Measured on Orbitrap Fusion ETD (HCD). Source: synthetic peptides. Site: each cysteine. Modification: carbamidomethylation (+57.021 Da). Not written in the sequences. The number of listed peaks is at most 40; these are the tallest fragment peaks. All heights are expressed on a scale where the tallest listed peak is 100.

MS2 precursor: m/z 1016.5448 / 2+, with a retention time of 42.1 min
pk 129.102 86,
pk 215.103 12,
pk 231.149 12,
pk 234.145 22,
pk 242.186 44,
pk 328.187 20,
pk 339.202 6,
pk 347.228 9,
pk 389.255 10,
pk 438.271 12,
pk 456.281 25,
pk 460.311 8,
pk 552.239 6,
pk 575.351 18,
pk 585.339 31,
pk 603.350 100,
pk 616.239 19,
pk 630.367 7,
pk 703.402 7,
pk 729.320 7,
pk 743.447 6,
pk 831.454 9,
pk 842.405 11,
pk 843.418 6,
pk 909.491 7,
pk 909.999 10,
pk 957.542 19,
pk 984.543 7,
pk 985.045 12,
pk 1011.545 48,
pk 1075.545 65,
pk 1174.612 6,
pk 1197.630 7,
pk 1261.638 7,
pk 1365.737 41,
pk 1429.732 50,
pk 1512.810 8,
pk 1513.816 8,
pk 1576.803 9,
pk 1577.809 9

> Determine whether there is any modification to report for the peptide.
Yes, this peptide has oxidation on M11.

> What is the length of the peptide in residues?
Number of residues: 19.

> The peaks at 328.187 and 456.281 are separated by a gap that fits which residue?
The difference is 128.094, which corresponds to lysine (K), residue mass 128.095.

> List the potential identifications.
#1 VDLKFPASVPM(ox)GAQDLISK - secure, 99%

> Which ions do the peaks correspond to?
mz,ion
234.145,y2
347.228,y3
460.311,y4
703.402,y6
831.454,y8
1075.545,y10
1174.612,y11
1261.638,y12
1429.732,y14
1576.803,y15
909.491,y17++
215.103,b2
328.187,b3
456.281,b4
603.350,b5
957.542,b9
129.102,y1-H2O
1011.545,y10-CH4SO
1197.630,y12-CH4SO
1365.737,y14-CH4SO
1512.810,y15-CH4SO
438.271,b4-H2O
585.339,b5-H2O
575.351,a5
984.543,precursor-CH4SO++
242.186,int(LK)
389.255,int(LKF)
616.239,int(PM(ox)GAQD)
909.999,y17++ isotope
985.045,precursor-CH4SO++ isotope
1513.816,y15-CH4SO isotope
1577.809,y15 isotope

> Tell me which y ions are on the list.
y2, y3, y4, y6, y8, y10, y11, y12, y14, y15 and y17.

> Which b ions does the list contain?
b2, b3, b4, b5 and b9.

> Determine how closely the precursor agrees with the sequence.
The calculated m/z is 1016.5428, so the error is +2.0 ppm.